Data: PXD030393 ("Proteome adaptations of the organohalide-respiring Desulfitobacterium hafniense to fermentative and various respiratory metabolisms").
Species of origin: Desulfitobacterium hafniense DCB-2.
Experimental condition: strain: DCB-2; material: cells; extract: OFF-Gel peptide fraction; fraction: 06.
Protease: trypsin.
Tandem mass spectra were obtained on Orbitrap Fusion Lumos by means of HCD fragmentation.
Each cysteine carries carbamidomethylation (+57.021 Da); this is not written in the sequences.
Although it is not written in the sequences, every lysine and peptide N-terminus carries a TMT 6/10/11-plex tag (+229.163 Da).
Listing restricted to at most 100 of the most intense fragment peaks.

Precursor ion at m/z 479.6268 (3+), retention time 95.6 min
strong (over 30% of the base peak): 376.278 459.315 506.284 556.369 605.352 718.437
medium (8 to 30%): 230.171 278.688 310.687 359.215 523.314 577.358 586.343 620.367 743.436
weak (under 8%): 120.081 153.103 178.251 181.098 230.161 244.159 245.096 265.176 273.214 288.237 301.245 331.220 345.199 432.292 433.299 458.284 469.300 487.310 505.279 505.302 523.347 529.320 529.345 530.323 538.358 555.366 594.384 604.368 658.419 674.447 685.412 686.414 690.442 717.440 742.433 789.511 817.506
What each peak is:
b3: 605.352
y3-CH4SO: 556.369
b2: 506.284
b4: 718.437
y1: 376.278
y2-CH4SO: 459.315
y3++: 310.687
y3: 620.367
b1: 359.215
a3: 577.358
y3-CH4SO++: 278.688
whole tag: 230.171
y2: 523.314
a4: 690.442
a1: 331.220
imm(F): 120.081
b5: 817.506
internal PM[Oxidation]: 245.096
y2-H2O: 505.302
a5: 789.511
Sequences that fit: {"EFVLVPM[Oxidation]K": "99%"}
Mods: oxidation on M7
Monoisotopic mass: 1435.8515 Da
Bond coverage: 7 of 7
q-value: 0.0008
Species: Desulfitobacterium hafniense
Precursor neutral mass: 1435.859 Da
Residues whose order the peaks leave open: none